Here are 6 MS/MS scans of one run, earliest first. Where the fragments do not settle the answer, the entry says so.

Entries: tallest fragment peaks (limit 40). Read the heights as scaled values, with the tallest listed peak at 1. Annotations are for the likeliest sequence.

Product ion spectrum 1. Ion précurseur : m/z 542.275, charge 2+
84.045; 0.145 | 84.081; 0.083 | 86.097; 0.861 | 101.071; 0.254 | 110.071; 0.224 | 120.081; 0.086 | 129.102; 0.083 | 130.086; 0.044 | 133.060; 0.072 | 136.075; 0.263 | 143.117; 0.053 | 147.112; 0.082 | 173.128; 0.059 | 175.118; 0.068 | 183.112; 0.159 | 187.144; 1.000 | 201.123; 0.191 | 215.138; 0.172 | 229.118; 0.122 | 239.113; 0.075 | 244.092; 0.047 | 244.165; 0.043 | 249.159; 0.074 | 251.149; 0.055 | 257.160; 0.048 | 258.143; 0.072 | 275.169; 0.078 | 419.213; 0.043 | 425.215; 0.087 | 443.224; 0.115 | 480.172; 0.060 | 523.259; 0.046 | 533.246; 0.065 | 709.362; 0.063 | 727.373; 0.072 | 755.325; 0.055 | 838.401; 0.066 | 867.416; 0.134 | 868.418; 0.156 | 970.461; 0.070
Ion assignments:
443.224 → y4
727.373 → y7 +GNL
970.461 → y9 +DQ
229.118 → b2 +LD
425.215 → y4-H2O
709.362 → y7-H2O
838.401 → y8-NH3
419.213 → y8-H2O++
201.123 → a2
84.045 → Imm-Q-NH3
86.097 → Imm-L/I
101.071 → Imm-Q
110.071 → Imm-H
Proposed peptide: LDQGNLHTSV
Posterior probability: 0.85
PTMs: none
Share of listed intensity explained: 42%
Residues the ladder does not order: G4-L6, H7-V10

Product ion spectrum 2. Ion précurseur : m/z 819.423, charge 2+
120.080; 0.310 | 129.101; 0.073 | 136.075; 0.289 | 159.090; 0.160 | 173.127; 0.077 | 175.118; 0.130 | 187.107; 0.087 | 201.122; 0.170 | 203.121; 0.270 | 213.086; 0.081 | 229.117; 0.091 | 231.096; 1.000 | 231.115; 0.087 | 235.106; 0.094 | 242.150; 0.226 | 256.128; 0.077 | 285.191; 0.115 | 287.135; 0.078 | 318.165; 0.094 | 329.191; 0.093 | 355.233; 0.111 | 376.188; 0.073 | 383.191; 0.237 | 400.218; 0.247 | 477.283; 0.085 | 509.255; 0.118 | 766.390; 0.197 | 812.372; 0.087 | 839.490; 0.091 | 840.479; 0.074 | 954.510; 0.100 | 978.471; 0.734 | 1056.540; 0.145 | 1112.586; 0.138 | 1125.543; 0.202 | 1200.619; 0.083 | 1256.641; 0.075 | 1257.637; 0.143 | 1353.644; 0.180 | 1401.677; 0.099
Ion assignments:
509.255 → y5
766.390 → y8 +GSI
978.471 → y10 +PD
1125.543 → y11 +F
1353.644 → y13 +DL
285.191 → b2 +IK(carb)
400.218 → b3 +D
129.101 → y1-H2O
318.165 → y3-NH3
383.191 → b3-NH3
376.188 → int. DLF
120.080 → Imm-F
Proposed peptide: IK(carb)DLFPDGSISSSTK
Posterior probability: 0.35

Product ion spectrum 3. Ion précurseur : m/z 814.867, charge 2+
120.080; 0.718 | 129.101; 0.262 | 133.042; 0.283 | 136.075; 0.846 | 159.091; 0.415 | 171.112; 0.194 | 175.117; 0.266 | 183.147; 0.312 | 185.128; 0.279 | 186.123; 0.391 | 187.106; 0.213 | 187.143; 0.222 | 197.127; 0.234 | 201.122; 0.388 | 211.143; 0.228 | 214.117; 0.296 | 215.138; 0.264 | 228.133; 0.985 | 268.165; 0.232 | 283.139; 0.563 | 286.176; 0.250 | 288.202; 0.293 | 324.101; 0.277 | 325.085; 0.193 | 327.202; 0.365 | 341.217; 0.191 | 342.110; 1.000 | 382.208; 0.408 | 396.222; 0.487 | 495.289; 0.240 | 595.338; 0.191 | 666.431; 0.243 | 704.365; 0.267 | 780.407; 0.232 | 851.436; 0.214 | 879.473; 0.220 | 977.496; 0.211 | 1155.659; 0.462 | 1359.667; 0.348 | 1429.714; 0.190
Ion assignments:
342.110 → y2 +C(cam)Y
228.133 → b2 +IN
327.202 → b3 +V
324.101 → y2-H2O
396.222 → b4-H2O
495.289 → b5-H2O
595.338 → b6-NH3
268.165 → int. VSV-H2O
286.176 → int. VSV
133.042 → Imm-C(cam)
136.075 → Imm-Y
Proposed peptide: INVSVVMAEADGTC(cam)Y
Posterior probability: 0.60

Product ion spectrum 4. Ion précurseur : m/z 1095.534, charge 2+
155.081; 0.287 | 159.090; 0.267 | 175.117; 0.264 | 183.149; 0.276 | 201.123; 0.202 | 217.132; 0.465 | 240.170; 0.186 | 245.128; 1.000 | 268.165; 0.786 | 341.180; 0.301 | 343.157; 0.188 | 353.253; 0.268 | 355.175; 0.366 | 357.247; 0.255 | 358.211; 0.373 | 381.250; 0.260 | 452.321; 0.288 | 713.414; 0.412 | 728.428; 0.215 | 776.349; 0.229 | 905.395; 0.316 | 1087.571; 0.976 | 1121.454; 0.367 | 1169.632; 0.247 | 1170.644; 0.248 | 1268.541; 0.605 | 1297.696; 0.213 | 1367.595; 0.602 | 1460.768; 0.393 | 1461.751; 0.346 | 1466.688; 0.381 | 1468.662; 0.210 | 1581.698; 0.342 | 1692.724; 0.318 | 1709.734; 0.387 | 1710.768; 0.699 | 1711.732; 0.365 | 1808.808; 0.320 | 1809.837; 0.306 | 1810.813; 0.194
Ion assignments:
175.117 → y1 +R
776.349 → y6
905.395 → y7 +E
1121.454 → y9 +TD
1268.541 → y10 +F
1367.595 → y11 +V
1466.688 → y12 +V
1581.698 → y13 +D
1709.734 → y14 +Q
1808.808 → y15 +V
155.081 → b2 +GP
268.165 → b3 +L
381.250 → b4 +L
1692.724 → y14-NH3
240.170 → a3
353.253 → a4
Proposed peptide: GPLLVQDVVFTDEMAHFDR picked at isotope +1
Posterior probability: 0.80
Other candidates: GPLLVQ(deam)DVVFTDEMAHFDR (prob. 0.05)

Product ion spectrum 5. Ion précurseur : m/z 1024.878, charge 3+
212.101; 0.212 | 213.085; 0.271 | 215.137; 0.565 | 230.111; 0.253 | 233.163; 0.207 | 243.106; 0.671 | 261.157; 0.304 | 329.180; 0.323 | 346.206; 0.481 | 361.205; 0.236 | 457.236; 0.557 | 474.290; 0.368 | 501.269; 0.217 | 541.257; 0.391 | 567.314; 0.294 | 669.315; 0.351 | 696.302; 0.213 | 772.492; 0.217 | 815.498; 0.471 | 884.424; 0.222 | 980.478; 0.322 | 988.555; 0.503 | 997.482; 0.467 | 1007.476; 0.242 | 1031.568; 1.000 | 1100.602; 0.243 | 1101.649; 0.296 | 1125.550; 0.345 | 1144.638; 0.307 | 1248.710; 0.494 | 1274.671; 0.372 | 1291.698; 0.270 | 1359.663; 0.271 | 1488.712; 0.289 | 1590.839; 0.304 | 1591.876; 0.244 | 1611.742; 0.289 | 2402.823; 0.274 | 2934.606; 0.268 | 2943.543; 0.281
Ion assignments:
361.205 → y3 +VDK
474.290 → y4 +L
815.498 → y7 +GLK(carb)
1031.568 → y9 +SE
1144.638 → y10 +L
1291.698 → y11 +F
215.137 → b2 +TL
329.180 → b3 +N
457.236 → b4 +Q
669.315 → b6 +PD
997.482 → b9 +SQL
1125.550 → b10 +Q
1274.671 → y11-NH3
541.257 → int. PDSQL
Proposed peptide: TLNQPDSQLQLTTGNGLFLSEGLK(carb)LVDK
Posterior probability: 0.35

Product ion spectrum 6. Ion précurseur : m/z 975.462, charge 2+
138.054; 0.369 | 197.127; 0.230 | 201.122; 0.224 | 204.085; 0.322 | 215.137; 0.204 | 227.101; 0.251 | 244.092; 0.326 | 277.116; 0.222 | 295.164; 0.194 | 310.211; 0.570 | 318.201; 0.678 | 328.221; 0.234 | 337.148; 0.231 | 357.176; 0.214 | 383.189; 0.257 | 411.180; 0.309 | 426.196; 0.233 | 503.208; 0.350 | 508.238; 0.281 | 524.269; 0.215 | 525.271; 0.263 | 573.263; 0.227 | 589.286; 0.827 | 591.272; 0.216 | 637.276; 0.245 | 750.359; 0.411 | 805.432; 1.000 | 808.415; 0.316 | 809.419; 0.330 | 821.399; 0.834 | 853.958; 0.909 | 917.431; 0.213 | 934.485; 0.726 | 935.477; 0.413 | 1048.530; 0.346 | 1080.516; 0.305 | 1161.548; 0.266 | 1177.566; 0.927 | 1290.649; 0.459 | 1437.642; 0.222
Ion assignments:
295.164 → y2 +LY
591.272 → b6
1161.548 → b12
1437.642 → b14 +FE
426.196 → b5-H2O
573.263 → b6-H2O
917.431 → b10-H2O
201.122 → a2
Proposed peptide: EVGSAFIGSSPEFEFALY
Posterior probability: 0.60

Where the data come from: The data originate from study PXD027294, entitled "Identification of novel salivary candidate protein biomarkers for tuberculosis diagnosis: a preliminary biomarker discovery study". The sample derives from Homo sapiens. Saliva from people presenting with symptoms suggestive of tuberculosis was profiled by label-free shotgun proteomics to find candidate diagnostic protein biomarkers. Eleven confirmed TB cases were age-matched with eleven patients with other respiratory diseases, and pooled TB and non-TB samples were also run. Conditions of this sample: material: saliva. Protease used: trypsin. Instrument: Q Exactive, HCD.